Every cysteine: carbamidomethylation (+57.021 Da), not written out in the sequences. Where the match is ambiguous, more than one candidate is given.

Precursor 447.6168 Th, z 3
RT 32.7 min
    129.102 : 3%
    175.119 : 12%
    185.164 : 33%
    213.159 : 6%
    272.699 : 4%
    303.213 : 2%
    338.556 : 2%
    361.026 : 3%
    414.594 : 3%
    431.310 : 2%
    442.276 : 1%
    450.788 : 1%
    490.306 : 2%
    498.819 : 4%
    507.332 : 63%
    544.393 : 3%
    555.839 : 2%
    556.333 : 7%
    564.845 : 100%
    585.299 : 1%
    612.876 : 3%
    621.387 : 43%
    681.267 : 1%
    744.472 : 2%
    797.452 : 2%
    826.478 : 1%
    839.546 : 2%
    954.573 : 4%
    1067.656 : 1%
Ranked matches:
* VIDLRAELKKR [99%]
Modifications: none
Precursor mass error: -1.0 ppm
Matched intensity: 94%
Bond coverage: 9 of 10
Protein match: Scaffold attachment factor B2 (SAFB2, Q14151)
Protein positions: 35-45
Taxon: Homo sapiens
Observed mass: 1339.829 Da
Residues the ladder does not order: A6-E7
Identified fragments: 564.845 y9++, 507.332 y8++, 621.387 y10++, 185.164 a2, 175.119 y1, 556.333 y9-NH3++, 213.159 b2, 498.819 y8-NH3++, 272.699 y4++, 612.876 y10-NH3++, 414.594 y10+++, 544.393 y4, 303.213 y2, 431.310 y3, 744.472 y6, 797.452 b7, 555.839 y9-H2O++, 338.556 y8+++, 442.276 y7-NH3++, 450.788 y7++

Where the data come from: Taxonomy: Homo sapiens. Protein cleavage by trypsin. Ions fragmented via HCD.